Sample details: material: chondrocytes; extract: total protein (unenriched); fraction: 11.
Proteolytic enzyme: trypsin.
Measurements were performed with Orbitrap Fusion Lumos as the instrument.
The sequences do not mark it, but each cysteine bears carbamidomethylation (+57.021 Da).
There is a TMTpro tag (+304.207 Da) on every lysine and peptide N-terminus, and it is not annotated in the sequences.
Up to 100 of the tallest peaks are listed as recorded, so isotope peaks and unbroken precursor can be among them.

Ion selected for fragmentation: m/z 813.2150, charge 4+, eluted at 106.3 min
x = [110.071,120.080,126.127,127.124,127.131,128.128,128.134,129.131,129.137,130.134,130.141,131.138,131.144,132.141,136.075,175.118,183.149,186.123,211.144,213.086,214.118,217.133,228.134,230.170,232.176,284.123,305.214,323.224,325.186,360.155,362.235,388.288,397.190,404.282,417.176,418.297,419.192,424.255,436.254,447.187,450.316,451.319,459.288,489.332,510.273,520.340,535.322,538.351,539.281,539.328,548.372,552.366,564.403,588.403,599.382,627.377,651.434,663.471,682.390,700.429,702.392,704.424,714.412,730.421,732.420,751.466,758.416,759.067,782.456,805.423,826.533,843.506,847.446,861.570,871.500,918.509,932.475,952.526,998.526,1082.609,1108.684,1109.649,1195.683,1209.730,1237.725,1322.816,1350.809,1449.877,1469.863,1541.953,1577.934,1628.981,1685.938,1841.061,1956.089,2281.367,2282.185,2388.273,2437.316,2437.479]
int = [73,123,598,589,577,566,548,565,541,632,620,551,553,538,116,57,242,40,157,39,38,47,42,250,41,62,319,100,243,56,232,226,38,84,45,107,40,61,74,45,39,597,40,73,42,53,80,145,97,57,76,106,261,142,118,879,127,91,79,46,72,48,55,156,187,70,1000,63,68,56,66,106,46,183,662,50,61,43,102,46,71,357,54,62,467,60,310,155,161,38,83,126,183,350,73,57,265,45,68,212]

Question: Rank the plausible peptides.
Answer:
#1 GPPAMLPINVDPDSKPGEYVLK (confident, 99%)

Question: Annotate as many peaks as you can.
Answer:
b(5) 758.416
b(4) 627.377
b(6) 871.500
reporter ion 130.134
reporter ion 130.141
reporter ion 126.127
y(1) 451.319
reporter ion 127.124
reporter ion 127.131
reporter ion 128.128
reporter ion 129.131
reporter ion 131.144
reporter ion 131.138
reporter ion 128.134
reporter ion 129.137
reporter ion 132.141
y(7) 1109.649
y(11) 1841.061
tag ion 305.214
y(2) 564.403
int PIN 325.186
int LP-CO 183.149
b(1) 362.235
int PDSK 732.420
int LP 211.144
a(5) 730.421
y(9) 1628.981
a(4) 599.382
imm(Y) 136.075
a(6) 843.506
int PINVD 539.281
y(3) 663.471
y(12) 1956.089
y(4) 826.533
int PGE 284.123
int PINV 424.255
b(9) 1195.683
int SK 520.340
int PGEY 447.187
int PPAML 510.273
int IN 228.134
b(2) 459.288
int NV-CO 186.123
int DP 213.086
int NV 214.118
int PPAM 397.190
y(8) 1541.953
Further peaks fit a co-eluting peptide: IAVYSCPFDGMITETK, 3+, precursor 814.10. Ions: b(2) 489.332, y(2) 552.366, b(3) 588.403, b(4) 751.466, y(4) 782.456, b(6) 998.526